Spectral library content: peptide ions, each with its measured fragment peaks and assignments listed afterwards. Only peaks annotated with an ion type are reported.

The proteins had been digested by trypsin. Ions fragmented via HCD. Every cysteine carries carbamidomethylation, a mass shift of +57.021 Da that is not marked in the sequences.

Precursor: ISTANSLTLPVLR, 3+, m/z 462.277
112.087 3 R-NH3 immonium
145.097 6 int. TA-CO
158.093 9 y1-NH3
161.092 3 int. ST-CO
169.133 32 int. PV-CO
171.076 9 int. ST-H2O
173.093 5 int. TA
173.128 15 a2
175.119 48 y1
183.113 5 b2-H2O
185.165 3 int. VL-CO
186.087 5 int. AN
187.144 14 int. LT-CO
189.087 4 int. ST
197.128 31 int. PV
201.123 11 b2
202.082 10 int. NS
213.160 4 int. VL
215.140 7 int. LT
242.666 22 y4++
255.108 5 int. ANS-H2O
269.125 3 int. TAN-H2O
271.176 22 y2-NH3
273.119 3 int. ANS
284.160 12 b3-H2O
287.135 4 int. TAN
288.203 16 y2
310.211 9 int. LPV
355.198 4 b4-H2O
370.244 3 y3-NH3
374.166 5 int. STAN
387.272 17 y3
467.298 16 y4-NH3
484.324 100 y4
487.251 3 b5
556.270 5 b6-H2O
597.409 15 y5
698.455 31 y6
Match confidence: 0.99